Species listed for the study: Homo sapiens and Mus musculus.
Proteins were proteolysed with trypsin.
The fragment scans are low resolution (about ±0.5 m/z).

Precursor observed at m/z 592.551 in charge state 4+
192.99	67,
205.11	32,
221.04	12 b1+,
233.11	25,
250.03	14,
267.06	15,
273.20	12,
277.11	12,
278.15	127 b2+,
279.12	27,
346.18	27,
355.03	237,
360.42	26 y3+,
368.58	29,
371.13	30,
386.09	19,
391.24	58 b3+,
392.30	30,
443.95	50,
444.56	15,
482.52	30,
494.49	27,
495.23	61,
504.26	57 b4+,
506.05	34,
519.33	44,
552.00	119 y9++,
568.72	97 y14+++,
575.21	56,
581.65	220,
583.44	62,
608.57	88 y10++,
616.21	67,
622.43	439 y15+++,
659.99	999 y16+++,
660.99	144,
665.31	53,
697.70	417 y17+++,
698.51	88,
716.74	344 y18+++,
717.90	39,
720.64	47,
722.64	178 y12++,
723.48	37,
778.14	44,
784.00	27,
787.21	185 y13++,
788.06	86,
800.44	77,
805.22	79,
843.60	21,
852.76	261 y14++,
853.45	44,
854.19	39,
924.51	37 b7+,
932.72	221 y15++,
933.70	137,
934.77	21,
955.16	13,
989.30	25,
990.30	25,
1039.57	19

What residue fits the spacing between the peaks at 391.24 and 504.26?
A difference of 113.02 is observed; it matches leucine or isoleucine (L/I), residue mass 113.08.

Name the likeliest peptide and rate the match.
(cam)-YGIIC(cam)MEDLIHEIYTVGKR
Posterior probability: 85%

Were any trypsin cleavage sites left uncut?
Yes; the enzyme missed 1, after K18.

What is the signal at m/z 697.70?
The ion y17+++ accounts for m/z 697.70: the last 17 residues (IICMEDLIHEIYTVGKR), charge 3+.